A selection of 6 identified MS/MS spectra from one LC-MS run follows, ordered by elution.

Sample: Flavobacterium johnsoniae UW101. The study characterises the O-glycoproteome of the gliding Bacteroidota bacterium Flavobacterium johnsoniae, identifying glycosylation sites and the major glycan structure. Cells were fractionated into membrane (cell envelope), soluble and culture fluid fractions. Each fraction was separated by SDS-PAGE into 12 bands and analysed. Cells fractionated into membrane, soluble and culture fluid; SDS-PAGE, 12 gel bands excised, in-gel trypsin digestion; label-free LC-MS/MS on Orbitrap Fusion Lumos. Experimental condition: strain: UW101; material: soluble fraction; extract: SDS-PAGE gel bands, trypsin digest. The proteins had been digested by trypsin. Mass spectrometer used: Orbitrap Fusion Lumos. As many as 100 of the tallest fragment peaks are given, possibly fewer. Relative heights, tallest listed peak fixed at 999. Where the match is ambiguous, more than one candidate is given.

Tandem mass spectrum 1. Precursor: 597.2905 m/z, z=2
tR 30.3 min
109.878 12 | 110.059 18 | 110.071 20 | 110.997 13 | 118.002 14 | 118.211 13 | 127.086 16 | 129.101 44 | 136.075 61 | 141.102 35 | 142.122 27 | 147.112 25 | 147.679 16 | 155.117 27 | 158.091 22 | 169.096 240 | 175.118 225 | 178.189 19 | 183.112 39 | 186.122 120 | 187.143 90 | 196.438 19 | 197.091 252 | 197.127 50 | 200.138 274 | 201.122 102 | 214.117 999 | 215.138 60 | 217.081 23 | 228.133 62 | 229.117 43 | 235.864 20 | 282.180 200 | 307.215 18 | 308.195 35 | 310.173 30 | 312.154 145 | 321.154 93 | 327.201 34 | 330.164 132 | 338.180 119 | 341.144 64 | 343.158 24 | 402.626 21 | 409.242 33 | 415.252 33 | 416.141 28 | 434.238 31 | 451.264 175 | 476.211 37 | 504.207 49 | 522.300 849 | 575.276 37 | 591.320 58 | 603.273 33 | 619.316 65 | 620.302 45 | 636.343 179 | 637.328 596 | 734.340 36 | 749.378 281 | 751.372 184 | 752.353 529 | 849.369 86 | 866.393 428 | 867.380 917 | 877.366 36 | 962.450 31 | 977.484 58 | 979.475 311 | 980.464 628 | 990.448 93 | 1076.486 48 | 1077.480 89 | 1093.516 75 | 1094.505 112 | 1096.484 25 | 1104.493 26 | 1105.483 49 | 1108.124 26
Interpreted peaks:
214.117: b2
867.380: y7
522.300: y4
980.464: y8
637.328: y5
752.353: y6
200.138: int(NI-28)
197.091: b2-17
175.118: y1
451.264: y3
186.122: a2
338.180: y2
1094.505: y9
201.122: int(ID-28)
321.154: y2-17
1077.480: y9-17
849.369: y7-18
228.133: int(NI)
136.075: Y immonium
1076.486: y9-18
620.302: y5-17
229.117: int(ID)
734.340: y6-18
327.201: b3
962.450: y8-18
434.238: y3-17
310.173: b3-17
343.158: int(NID)
158.091: y1-17
Candidates, best first:
- VNIDDN[+0.9840]ALYR: very high, 98%

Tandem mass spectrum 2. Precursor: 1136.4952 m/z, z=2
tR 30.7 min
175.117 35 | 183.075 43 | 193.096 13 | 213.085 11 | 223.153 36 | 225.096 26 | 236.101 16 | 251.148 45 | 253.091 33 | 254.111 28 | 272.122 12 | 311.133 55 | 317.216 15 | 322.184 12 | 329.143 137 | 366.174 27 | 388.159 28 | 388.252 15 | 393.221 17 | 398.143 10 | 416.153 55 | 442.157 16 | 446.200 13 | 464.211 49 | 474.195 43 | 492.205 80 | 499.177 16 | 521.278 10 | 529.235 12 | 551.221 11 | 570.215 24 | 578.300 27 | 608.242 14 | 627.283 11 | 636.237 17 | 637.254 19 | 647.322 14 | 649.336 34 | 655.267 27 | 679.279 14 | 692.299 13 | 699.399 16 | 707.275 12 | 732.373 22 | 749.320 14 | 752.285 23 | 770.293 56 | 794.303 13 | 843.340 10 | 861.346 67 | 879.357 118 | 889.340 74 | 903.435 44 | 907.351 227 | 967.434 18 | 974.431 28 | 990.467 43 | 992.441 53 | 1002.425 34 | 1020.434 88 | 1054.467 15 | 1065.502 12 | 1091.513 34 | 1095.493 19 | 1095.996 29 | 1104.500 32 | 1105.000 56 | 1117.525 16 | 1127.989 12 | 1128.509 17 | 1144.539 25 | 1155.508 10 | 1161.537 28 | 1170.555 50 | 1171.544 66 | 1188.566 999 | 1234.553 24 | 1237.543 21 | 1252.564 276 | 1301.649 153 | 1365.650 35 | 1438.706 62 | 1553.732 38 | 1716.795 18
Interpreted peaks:
1188.566: y12-64
1252.564: y12
907.351: b8
1301.649: y13-64
329.143: b4
879.357: a8
1020.434: b9
492.205: b5
889.340: b8-18
1438.706: y14-64
770.293: b7
1105.000: parent-64^2+ isotope
311.133: b4-18
416.153: int(YDH)
992.441: a9
464.211: a5
903.435: y9-64
474.195: b5-18
990.467: y10-64
183.075: b2-18
1553.732: y15-64
1365.650: y13
175.117: y1
1002.425: b9-18
1091.513: y11-64
649.336: y6
1104.500: parent-64^2+
254.111: b3-18
655.267: b6
366.174: int(DHL)
578.300: y5
1234.553: y12-18
752.285: b7-18
732.373: y7-64
637.254: b6-18
1716.795: y16-64
967.434: y9
393.221: y3
499.177: int(GYYD)
442.157: int(YYD)
1054.467: y10
1127.989: parent-17^2+
322.184: y2
529.235: int(YDHL)
272.122: b3
1155.508: y11
521.278: y4
Candidates, best first:
- [+42.0106]-ASAGYYDHLPTSGNM[+15.9949]AGQAFR: high, 85%
- anything else: very low, 15%

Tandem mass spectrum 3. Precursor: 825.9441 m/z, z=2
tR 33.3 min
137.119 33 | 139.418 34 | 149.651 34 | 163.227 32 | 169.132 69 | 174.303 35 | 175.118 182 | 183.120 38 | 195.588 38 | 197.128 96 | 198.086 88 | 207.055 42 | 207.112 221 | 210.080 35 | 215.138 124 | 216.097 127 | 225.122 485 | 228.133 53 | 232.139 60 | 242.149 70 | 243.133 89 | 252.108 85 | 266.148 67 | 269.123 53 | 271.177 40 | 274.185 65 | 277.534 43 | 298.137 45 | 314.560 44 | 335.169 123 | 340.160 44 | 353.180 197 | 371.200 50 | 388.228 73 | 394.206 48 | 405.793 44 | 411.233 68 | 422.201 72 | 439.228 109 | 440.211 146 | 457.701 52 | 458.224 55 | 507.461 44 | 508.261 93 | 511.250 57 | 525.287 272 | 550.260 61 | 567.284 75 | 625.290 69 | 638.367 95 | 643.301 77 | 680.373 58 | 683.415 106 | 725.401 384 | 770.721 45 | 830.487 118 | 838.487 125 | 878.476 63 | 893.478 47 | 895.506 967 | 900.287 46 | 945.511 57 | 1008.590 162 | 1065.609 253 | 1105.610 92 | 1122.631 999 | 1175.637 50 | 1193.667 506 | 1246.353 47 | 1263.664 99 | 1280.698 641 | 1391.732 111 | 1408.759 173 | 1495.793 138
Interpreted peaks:
1122.631: y11
895.506: y8
1280.698: y13
1193.667: y12
225.122: b2-18
725.401: y6
525.287: y4
1065.609: y10
353.180: b3-18
175.118: y1
1408.759: y14
1008.590: y9
440.211: b4-18
1495.793: y15
216.097: int(SQ)
838.487: y7
215.138: a2
1391.732: y14-17
1263.664: b13
638.367: y5
508.261: y4-17
1105.610: y11-17
243.133: b2
198.086: int(SQ-18)
252.108: int(HN)
643.301: b7
388.228: y3
625.290: b7-18
274.185: y2
878.476: y8-17
511.250: b5-18
458.224: b4
228.133: int(GGI)
371.200: y3-17
Candidates, best first:
- [+42.0106]-ISQSAGGIGLSIHNVR: high, 90%

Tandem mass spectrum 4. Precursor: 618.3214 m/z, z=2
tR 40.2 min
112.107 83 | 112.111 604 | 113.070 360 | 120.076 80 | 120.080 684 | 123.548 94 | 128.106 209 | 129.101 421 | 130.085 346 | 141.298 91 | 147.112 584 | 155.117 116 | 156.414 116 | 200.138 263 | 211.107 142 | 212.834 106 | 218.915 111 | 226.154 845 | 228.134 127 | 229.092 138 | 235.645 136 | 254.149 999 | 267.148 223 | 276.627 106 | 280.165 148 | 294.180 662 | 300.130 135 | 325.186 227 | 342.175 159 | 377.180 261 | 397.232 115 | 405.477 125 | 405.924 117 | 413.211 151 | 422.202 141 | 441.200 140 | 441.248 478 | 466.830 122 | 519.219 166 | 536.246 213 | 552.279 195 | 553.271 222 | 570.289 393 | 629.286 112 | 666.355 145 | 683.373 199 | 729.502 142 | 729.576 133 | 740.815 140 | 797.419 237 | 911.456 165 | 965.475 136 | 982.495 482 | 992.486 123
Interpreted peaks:
254.149: b2
226.154: a2
120.080: F immonium
294.180: y2
112.111: a1
147.112: y1
982.495: y8
441.248: y3
129.101: y1-18
570.289: y4
130.085: y1-17
200.138: int(NI-28)
797.419: y6
325.186: b3
553.271: b5
536.246: b5-17
683.373: y5
552.279: y4-18
911.456: y7
342.175: int(NNI)
413.211: int(ANNI)
666.355: b6
422.202: b4-17
229.092: int(NN)
965.475: y8-17
300.130: int(NAN)
228.134: int(NI)
Candidates, best first:
- [+26.0157]-LNANNIEFFK: high, 85%
- anything else: very low, 15%

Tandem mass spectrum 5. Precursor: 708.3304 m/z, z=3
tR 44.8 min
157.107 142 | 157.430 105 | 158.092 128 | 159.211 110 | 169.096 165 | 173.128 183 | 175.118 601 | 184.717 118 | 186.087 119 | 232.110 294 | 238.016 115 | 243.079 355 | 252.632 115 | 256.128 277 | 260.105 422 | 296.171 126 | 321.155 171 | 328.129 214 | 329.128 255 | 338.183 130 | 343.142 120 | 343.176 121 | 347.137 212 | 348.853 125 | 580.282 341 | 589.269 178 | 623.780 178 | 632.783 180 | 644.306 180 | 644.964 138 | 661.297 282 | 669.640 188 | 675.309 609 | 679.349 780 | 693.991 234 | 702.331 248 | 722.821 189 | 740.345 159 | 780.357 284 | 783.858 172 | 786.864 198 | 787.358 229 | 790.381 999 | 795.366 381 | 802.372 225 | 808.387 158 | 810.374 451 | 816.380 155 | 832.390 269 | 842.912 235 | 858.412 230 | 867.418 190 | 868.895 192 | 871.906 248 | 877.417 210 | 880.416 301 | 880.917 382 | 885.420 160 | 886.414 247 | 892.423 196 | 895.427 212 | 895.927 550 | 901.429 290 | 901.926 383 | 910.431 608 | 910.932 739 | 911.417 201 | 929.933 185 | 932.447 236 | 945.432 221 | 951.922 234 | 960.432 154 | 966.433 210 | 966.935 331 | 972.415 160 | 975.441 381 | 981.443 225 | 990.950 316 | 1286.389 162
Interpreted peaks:
679.349: y6
675.309: y18^3+
175.118: y1
260.105: b2
880.917: y16-17^2+ isotope
795.366: y14-17^2+
580.282: y5
880.416: y16-17^2+
232.110: a2
832.390: y15^2+
329.128: b3-18
702.331: parent-18^3+
932.447: y17^2+
347.137: b3
632.783: y11^2+
623.780: y11-18^2+
589.269: y10^2+
321.155: y2-17
157.107: y1-18
338.183: y2
158.092: y1-17
Candidates, best first:
- VC[+57.0215]SLGQITSALFEVGGQYR with a calcium ion in place of two protons (+37.947 Da); the site is not settled: high, 90%

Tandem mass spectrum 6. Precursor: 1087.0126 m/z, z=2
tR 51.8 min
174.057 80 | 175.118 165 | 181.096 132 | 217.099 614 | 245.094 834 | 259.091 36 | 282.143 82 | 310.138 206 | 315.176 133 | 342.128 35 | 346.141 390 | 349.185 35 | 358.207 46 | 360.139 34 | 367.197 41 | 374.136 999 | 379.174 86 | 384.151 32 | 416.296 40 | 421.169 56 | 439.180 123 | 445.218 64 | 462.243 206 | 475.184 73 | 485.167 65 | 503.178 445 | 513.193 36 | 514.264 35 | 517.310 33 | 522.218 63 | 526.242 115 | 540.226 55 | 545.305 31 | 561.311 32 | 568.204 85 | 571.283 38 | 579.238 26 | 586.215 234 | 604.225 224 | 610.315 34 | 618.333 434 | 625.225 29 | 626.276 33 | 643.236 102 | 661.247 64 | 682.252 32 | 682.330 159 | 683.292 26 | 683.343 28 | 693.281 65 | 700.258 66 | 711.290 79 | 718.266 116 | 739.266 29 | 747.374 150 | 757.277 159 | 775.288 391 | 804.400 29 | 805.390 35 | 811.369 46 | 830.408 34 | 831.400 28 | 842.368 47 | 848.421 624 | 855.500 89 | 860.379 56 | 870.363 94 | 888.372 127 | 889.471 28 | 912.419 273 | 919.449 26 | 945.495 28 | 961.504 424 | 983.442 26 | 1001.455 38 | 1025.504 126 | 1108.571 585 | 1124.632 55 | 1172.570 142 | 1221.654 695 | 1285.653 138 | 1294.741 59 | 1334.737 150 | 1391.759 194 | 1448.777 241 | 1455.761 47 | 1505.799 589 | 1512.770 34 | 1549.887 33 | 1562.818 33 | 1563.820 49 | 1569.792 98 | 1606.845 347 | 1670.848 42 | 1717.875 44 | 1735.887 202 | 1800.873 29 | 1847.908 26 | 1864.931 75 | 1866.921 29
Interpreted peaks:
374.136: b3
245.094: b2
1221.654: y11-64
848.421: y8-64
217.099: a2
1505.799: y15-64
1108.571: y10-64
503.178: b4
618.333: y6-64
961.504: y9-64
775.288: b8
346.141: a3
1606.845: y16-64
912.419: y8
1448.777: y14-64
586.215: b5-18
604.225: b5
462.243: y4-64
1735.887: y17-64
1391.759: y13-64
175.118: y1
682.330: y6
757.277: b8-18
747.374: y7-64
1334.737: y12-64
1172.570: y10
1285.653: y11
315.176: y3-64
888.372: b9
1025.504: y9
718.266: b7
526.242: y4
643.236: b6-18
1569.792: y15
870.363: b9-18
379.174: y3
174.057: b1
1864.931: y18-64
475.184: a4
700.258: b7-18
485.167: b4-18
661.247: b6
860.379: a9
1455.761: y13
811.369: y7
1670.848: y16
1001.455: b10
259.091: int(EE)
342.128: int(EET-18)
1512.770: y14
360.139: int(EET)
561.311: y5-64
983.442: b10-18
Candidates, best first:
- [+42.0106]-MAEETGGGILFITEGVFGM[+15.9949]R: high, 90%